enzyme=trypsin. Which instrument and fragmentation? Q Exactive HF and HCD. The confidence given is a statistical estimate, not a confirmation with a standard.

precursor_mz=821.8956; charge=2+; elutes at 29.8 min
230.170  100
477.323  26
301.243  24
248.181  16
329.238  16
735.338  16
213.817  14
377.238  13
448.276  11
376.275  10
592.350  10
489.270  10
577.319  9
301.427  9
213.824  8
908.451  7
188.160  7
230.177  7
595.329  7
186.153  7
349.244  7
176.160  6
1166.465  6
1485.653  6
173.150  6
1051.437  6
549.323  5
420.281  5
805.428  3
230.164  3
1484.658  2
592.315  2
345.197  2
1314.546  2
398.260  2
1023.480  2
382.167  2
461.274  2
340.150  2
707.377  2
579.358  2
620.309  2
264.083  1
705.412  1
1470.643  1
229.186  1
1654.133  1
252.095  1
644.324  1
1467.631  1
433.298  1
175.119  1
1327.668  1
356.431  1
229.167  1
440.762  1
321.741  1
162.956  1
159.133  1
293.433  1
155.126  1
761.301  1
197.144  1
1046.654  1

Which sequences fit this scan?
(tmt)-VC(cam)MDSNDDTK(tmt) [very strong, 99%]

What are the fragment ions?
  230.170 cleaved tag
  301.243 a1
  329.238 b1
  376.275 y1
  461.274 a2
  477.323 y2
  489.270 b2
  592.315 a3
  592.350 y3
  620.309 b3
  707.377 y4
  735.338 b4
  908.451 y6
  1023.480 y7
  1051.437 b7
  1166.465 b8
  1314.546 y9

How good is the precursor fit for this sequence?
That is an error of +1.4 ppm, since the calculated m/z is 821.8945.

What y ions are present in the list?
y1, y2, y3, y4, y6, y7 and y9.

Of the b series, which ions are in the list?
b1, b2, b3, b4, b7 and b8.